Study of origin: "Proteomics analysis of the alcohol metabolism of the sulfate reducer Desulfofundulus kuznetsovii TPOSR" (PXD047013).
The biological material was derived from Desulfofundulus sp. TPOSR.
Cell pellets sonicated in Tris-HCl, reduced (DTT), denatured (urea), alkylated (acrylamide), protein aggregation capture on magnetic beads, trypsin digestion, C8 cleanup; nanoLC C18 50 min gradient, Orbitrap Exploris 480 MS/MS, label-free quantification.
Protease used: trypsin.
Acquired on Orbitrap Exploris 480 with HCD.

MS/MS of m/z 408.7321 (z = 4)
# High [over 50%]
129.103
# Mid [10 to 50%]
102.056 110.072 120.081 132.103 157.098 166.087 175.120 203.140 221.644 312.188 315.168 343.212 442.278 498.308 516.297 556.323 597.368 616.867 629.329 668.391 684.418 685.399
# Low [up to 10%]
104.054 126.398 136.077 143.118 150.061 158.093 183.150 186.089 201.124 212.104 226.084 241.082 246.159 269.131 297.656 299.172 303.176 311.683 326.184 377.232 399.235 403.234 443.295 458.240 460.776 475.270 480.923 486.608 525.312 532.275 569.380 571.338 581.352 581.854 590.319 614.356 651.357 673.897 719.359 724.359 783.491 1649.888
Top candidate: GVENALQHVKNPVAR
Confidence: 98%
Precursor mass error: +5.5 ppm; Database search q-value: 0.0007; Measured neutral mass: 1630.899 Da
Marked peaks: immonium E (102.056) | immonium H (110.072) | a2 (129.103) | b2 (157.098) | y1-NH3 (158.093) | y1 (175.120) | y4 2+ (221.644) | y2 (246.159) | internal NAL (299.172) | y4 (442.278) | y8 2+ (460.776) | b14 3+ (486.608) | y9-NH3 2+ (516.297) | y5 (556.323) | y10 2+ (581.352) | y10 2+ iso1 (581.854) | y11 2+ (616.867) | y12 2+ (673.897) | y6 (684.418) | y7 (783.491)